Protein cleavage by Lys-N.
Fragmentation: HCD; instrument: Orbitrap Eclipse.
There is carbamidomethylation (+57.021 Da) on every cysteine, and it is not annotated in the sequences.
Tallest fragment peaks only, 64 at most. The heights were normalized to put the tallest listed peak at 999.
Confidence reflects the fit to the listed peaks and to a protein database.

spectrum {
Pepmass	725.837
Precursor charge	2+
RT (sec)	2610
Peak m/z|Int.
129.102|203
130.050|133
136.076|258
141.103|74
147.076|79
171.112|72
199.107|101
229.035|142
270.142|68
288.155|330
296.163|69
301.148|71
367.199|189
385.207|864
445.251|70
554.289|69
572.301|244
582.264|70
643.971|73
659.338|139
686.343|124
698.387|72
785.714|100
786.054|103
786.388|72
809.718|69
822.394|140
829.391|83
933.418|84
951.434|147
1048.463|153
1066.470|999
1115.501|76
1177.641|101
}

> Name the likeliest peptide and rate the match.
  KGDATVSYEDPPTA: 0.99

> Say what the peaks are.
immonium Y at 136.076; PT-CO internal at 171.112; PT internal at 199.107; y3-H2O at 270.142; y3 at 288.155; PPT internal at 296.163; b3 at 301.148; y4-H2O at 367.199; y4 at 385.207; b6-H2O at 554.289; b6 at 572.301; b11++ at 582.264; b7 at 659.338; b8 at 822.394; b9-H2O at 933.418; b9 at 951.434; b10-H2O at 1048.463; b10 at 1066.470

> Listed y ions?
y3 and y4.

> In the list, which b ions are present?
b3, b6, b7, b8, b9, b10 and b11.